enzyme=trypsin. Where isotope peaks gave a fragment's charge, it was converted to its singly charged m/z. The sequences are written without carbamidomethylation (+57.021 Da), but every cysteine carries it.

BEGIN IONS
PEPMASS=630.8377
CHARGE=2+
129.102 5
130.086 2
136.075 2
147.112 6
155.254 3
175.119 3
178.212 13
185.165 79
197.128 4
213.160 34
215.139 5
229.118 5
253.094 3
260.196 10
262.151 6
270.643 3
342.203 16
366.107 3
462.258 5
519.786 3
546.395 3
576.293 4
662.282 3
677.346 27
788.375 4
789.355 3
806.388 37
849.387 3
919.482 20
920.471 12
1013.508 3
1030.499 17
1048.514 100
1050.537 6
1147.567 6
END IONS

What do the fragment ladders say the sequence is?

The neutral mass of the precursor (m/z 630.8377, 2+) is 1259.661 Da.

y ladder, starting at 19.018 for water plus a proton, read from the C-terminus:
y1 147.112: +128.094 = K
y2 260.196: +113.084 = L/I
y4 462.258: +202.062 = a gap that fits A + M, or D + S (order open)
y5 576.293: +114.035 = N
y6 677.346: +101.053 = T
y7 806.388: +129.042 = E
y8 919.482: +113.094 = L/I
y9 1048.514: +129.032 = E
y10 1147.567: +99.053 = V
Last y ion to whole peptide (MH+): 113.10 = L/I

b ions, from the N-terminus, starting at a proton (1.007):
b2 213.160: +212.153 = a gap that fits L/I + V (order open)
b3 342.203: +129.043 = E

Reading, N- to C-terminus: LVELETN[202.062]LK (unresolved stretches are given as masses). Leu and Ile weigh the same, so both are written L.

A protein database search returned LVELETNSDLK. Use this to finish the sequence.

The gap of 202.062 is SD, calculated 202.059.
Whole peptide: calculated 1259.661 Da, measured 1259.661.

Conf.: 99%
Labelled peaks:
mz,ion
129.102,y1-H2O
130.086,y1-NH3
147.112,y1
185.165,a2
213.160,b2
229.118,VE internal
260.196,y2
342.203,b3
462.258,y4
576.293,y5
677.346,y6
788.375,y7-H2O
789.355,y7-NH3
806.388,y7
919.482,y8
1030.499,y9-H2O
1048.514,y9
1147.567,y10